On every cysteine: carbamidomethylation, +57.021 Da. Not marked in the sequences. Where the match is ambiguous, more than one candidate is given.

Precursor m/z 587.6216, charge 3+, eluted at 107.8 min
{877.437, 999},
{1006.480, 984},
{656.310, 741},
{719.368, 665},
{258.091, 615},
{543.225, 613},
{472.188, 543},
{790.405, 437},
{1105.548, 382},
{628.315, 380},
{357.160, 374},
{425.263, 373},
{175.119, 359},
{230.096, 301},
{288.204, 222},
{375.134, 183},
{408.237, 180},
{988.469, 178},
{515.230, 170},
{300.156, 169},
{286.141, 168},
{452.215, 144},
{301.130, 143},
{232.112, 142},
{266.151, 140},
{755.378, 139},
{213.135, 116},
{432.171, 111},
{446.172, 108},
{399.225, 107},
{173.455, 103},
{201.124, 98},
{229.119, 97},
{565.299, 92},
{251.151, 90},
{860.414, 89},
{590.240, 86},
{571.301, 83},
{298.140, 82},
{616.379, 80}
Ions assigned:
mz,ion
175.119,y1
288.204,y2
425.263,y3
213.135,y3++
719.368,y5
790.405,y6
877.437,y7
1006.480,y8
1105.548,y9
258.091,b2
357.160,b3
472.188,b4
543.225,b5
656.310,b6
755.378,b7
408.237,y3-NH3
571.301,y4-NH3
860.414,y7-NH3
988.469,y8-H2O
230.096,a2
515.230,a5
628.315,a6
201.124,internal VE-CO
229.119,internal VE
251.151,internal HI
286.141,internal VDA
300.156,internal DAL
301.130,internal YH
375.134,internal CVD
399.225,internal VDAL
432.171,internal MYH
446.172,internal CVDA
Interpretation: PCVDALVESAMYHIR
Est. probability: 99%
Chemical formula: C76H121N21O23S2
Calculated monoisotopic mass: 1759.8386 Da
Error: +2.5 ppm
Matched intensity: 92%
Backbone bonds with an ion: 12 of 14
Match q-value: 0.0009
Protein match: 4-hydroxy-3-methylbut-2-en-1-yl diphosphate synthase (flavodoxin) (ispG, Q8RG40)
Location: 145-159
Organism: Fusobacterium nucleatum
Neutral mass: 1759.843 Da
Order taken from the database: P1-C2, M11-Y12

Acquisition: This one is from Fusobacterium nucleatum subsp. nucleatum ATCC 23726. Experimental condition: strain: ATCC 23726; material: cells; genome: NZ_CP028109.1. Proteolytic enzyme: trypsin. Precursors were fragmented using HCD; instrument: Orbitrap Fusion.